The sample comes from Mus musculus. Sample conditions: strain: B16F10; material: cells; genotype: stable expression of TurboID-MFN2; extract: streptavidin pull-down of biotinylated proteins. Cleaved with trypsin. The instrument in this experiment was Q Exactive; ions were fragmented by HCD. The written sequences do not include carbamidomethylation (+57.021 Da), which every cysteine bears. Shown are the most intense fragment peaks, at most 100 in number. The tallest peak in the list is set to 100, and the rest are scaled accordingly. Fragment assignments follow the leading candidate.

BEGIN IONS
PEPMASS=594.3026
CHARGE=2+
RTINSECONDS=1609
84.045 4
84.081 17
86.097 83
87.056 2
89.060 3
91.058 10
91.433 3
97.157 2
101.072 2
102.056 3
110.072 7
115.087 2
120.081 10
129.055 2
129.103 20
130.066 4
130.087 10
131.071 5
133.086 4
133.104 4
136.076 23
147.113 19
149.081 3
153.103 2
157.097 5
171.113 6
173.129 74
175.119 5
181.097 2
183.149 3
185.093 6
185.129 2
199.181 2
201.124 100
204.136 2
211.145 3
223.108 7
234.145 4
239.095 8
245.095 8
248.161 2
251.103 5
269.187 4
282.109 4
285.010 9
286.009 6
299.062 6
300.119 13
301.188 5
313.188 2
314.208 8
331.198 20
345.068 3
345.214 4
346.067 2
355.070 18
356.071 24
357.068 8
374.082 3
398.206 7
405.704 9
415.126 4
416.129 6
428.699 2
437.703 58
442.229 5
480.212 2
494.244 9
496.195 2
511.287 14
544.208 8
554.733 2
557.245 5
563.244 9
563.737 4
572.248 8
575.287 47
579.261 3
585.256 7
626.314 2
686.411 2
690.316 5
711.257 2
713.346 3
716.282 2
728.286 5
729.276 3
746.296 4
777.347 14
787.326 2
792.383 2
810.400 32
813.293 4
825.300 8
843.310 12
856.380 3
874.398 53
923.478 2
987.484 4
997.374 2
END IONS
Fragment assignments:
84.08: K-NH3 immonium
86.10: L/I immonium
129.10: y1-H2O
130.09: y1-NH3
147.11: y1
157.10: PS-CO internal
173.13: a2
183.15: LP-CO internal
185.09: PS internal
201.12: b2
211.15: LP internal
234.15: y2
245.10: PM(+15.99) internal
282.11: PSD-H2O internal
300.12: PSD internal
313.19: y3-H2O
314.21: b3
331.20: y3
405.70: y8-CH4SO^2
428.70: y8-H2O^2
437.70: y8^2
494.24: y9^2
511.29: y5-CH4SO
544.21: PSDPM(+15.99) internal
575.29: y5
626.31: y6-CH4SO
690.32: y6
713.35: y7-CH4SO
777.35: y7
810.40: y8-CH4SO
856.38: y8-H2O
874.40: y8
923.48: y9-CH4SO
987.48: y9
Interpretation: SLLPSDPM(+15.99)PSK
Confidence in the match: high
Elemental formula: C51H86N12O18S
Calculated mass: 1186.5904 Da
Backbone bonds with an ion: 8 of 10
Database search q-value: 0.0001
Species: Mus musculus
Order not fixed by the main ion series: S1-L2, P7-M8